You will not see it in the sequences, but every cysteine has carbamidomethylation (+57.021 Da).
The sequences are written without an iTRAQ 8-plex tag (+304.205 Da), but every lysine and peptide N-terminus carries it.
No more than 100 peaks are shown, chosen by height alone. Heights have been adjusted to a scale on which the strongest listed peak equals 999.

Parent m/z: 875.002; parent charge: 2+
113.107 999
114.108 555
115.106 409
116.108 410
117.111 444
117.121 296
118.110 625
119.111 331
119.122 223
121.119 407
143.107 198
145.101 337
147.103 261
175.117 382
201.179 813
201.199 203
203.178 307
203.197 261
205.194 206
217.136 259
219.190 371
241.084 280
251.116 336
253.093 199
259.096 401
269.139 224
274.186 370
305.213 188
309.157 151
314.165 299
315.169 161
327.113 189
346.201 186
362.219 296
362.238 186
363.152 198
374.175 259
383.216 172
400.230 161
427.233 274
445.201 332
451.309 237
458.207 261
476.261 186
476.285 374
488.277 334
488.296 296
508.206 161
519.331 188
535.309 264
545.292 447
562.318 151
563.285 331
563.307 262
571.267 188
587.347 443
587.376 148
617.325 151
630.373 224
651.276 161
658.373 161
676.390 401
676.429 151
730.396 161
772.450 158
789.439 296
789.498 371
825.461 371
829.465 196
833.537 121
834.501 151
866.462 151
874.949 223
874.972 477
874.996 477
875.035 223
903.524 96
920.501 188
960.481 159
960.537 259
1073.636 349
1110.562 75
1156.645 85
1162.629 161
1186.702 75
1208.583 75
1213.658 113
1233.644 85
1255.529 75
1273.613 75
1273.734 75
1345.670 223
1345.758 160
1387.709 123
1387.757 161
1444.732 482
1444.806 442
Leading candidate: GNSIIMLEALERV, probability 99%
Formula: C69[13C]7H133N20[15N]O23S
Backbone bonds with an ion: 8 of 12
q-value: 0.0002
Neutral mass: 1747.989 Da
Residues whose order the peaks leave open: L7-E8, A9-E11, R12-V13
Matched peaks: 274.19 is y_2+, 587.35 is y_5+, 829.47 is y_7+, 960.54 is y_8+, 1186.70 is y_10+, 1273.73 is y_11+, 1387.76 is y_12+, 362.24 is b_1+, 476.29 is b_2+, 563.31 is b_3+, 676.39 is b_4+, 920.50 is b_6+, 1162.63 is b_8+, 545.29 is b_3-H2O+, 658.37 is b_4-H2O+, 772.45 is b_5-NH3+, 535.31 is a_3+, 875.00 is p++, 374.18 is int(MLE), 305.21 is intact tag, 113.11 is tag reporter, 114.11 is tag reporter, 115.11 is tag reporter, 116.11 is tag reporter, 117.11 is tag reporter, 117.12 is tag reporter, 118.11 is tag reporter, 119.11 is tag reporter, 119.12 is tag reporter, 121.12 is tag reporter

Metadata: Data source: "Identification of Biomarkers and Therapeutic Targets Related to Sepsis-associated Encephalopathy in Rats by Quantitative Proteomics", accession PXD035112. The sample was sourced from Rattus norvegicus. Conditions of this sample: strain: Sprague-Dawley; material: whole brain tissue; time: 24 h after surgery; mixed groups: cecal ligation and puncture sepsis and sham surgery. Protease used: trypsin. Data acquired on TripleTOF 5600.